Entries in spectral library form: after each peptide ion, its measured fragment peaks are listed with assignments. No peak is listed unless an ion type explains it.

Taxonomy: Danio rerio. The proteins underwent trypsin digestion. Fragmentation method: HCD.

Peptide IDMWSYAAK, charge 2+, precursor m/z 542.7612
	129.103 <38.2%> y1-18
	130.087 <20.2%> y1-17
	136.076 <20.8%> imm Y
	147.113 <39.1%> y1
	159.092 <51.8%> imm W
	201.124 <71.3%> a2
	218.150 <34.6%> y2
	229.119 <92.2%> b2
	235.108 <15.7%> internal-YA
	251.103 <12.1%> internal-SY
	289.188 <42.5%> y3
	290.133 <22.5%> internal-MW-28
	318.128 <14.7%> internal-MW
	322.140 <28.6%> internal-SYA
	433.155 <10.8%> internal-DMW
	452.251 <35.5%> y4
	539.284 <89.9%> y5
	725.363 <89.0%> y6
	856.403 <75.6%> y7
	971.430 <100.0%> y8
Certainty: very strong